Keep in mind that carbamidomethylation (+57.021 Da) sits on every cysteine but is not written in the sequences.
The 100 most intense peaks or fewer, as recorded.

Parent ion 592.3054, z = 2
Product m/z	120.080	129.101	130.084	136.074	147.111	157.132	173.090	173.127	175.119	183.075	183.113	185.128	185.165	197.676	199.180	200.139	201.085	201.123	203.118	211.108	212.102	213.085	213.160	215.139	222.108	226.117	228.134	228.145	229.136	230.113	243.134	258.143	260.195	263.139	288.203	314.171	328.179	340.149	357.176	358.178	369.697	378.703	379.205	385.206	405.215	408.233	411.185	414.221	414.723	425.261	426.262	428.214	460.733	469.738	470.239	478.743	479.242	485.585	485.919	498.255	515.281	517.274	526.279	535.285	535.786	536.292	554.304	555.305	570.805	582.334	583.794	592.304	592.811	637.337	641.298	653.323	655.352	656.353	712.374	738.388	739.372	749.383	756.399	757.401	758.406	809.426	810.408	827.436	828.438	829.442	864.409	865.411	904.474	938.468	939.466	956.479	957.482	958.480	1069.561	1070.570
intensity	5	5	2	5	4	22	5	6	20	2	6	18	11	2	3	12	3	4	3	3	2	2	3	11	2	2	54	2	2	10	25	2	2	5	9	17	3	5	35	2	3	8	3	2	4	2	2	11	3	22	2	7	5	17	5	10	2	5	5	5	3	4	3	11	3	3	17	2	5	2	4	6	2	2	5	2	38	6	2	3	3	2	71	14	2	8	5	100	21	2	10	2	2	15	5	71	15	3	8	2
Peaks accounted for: 175.12 [y1 +R] | 288.20 [y2 +I] | 425.26 [y3 +H] | 554.30 [y4 +E] | 655.35 [y5 +T] | 328.18 [y5^2+] | 756.40 [y6 +T] | 378.70 [y6^2+] | 827.44 [y7 +A] | 414.22 [y7^2+] | 956.48 [y8 +E] | 478.74 [y8^2+] | 1069.56 [y9 +L] | 535.29 [y9^2+] | 228.13 [b2 +(carb)-AL] | 357.18 [b3 +E] | 428.21 [b4 +A] | 408.23 [y3-NH3] | 536.29 [y4-H2O] | 637.34 [y5-H2O] | 738.39 [y6-H2O] | 739.37 [y6-NH3] | 369.70 [y6-H2O^2+] | 809.43 [y7-H2O] | 810.41 [y7-NH3] | 405.22 [y7-H2O^2+] | 938.47 [y8-H2O] | 469.74 [y8-H2O^2+] | 526.28 [y9-H2O^2+] | 200.14 [a2] | 583.79 [prec-NH3^2+] | 592.30 [prec^2+] | 173.09 [internal AT] | 183.08 [internal EA-H2O] | 201.09 [internal EA] | 215.14 [internal LE-CO] | 243.13 [internal LE] | 314.17 [internal LEA] | 229.14 [b2 isotope] | 358.18 [b3 isotope] | 379.21 [y6^2+ isotope] | 414.72 [y7^2+ isotope] | 426.26 [y3 isotope] | 470.24 [y8-H2O^2+ isotope] | 479.24 [y8^2+ isotope] | 535.79 [y9^2+ isotope] | 555.31 [y4 isotope] | 592.81 [prec^2+ isotope] | 656.35 [y5 isotope] | 757.40 [y6 isotope] | 758.41 [y6 2nd isotope] | 828.44 [y7 isotope] | 829.44 [y7 2nd isotope] | 939.47 [y8-H2O isotope] | 957.48 [y8 isotope] | 958.48 [y8 2nd isotope] | 1070.57 [y9 isotope]
ID: (carb)-ALEATTEHIR
Posterior probability: 80%
Runners-up: none in contention

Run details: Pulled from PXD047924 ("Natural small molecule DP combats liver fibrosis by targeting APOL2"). Organism: Homo sapiens. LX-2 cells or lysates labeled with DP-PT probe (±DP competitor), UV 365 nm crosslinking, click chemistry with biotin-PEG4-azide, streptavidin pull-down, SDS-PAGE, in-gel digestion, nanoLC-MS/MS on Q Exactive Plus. Recorded for this sample: strain: LX-2; material: hepatic stellate cells (live-cell labeling); comparison: 20 µM DP-PT probe versus 20 µM DP-PT probe plus 100 µM DP. Protease used: trypsin. The peptide ions were fragmented by HCD.